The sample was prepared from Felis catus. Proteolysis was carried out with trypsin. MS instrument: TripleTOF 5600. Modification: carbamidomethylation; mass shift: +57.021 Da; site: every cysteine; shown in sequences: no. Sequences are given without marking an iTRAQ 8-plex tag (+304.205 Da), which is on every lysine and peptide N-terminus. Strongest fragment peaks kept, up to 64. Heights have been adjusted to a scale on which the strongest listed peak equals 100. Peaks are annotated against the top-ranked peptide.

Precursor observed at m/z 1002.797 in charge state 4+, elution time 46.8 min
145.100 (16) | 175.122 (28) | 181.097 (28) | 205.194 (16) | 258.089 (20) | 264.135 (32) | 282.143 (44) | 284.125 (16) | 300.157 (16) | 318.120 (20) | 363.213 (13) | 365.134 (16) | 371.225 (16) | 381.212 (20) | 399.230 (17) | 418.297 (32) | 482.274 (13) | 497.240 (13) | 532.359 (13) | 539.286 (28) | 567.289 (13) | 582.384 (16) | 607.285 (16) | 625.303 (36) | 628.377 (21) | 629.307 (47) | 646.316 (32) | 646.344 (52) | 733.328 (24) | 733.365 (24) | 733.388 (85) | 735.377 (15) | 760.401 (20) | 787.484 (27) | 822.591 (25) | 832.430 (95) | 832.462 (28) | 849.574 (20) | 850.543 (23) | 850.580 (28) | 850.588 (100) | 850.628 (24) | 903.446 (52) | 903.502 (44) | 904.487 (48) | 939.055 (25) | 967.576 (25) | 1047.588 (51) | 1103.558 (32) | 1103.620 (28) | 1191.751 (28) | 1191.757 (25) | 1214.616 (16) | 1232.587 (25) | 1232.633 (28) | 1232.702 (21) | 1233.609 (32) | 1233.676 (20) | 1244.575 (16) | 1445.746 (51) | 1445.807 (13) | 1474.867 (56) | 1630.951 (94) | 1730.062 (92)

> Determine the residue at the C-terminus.
It is arginine (R).

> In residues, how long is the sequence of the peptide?
The peptide has 32 residues.

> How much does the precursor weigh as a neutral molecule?
4007.159 Da, the result of (m/z minus 1.00728) times 4.

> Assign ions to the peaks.
y1: 175.122
y5: 646.344
y6: 733.365
y7: 832.430
y11: 1232.633
y13: 1445.746
b1: 418.297
b2: 850.588
b5: 1191.757
b8: 1474.867
b9^2+: 787.484
b10: 1630.951
b11: 1730.062
b12^2+: 939.055
b13^2+: 967.576
b14^2+: 1047.588
y2-NH3: 318.120
y5-NH3: 629.307
y11-H2O: 1214.616
a2: 822.591
int(CP): 258.089
int(PTT-H2O): 282.143
int(PAD): 284.125
int(PTT): 300.157
int(PADVGV): 539.286
int(PPFPAD): 625.303

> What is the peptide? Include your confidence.
LKPPFPADVGVFGCPTTVANVETVAVSPTICR
Estimated confidence: 0.99
Other contenders: none close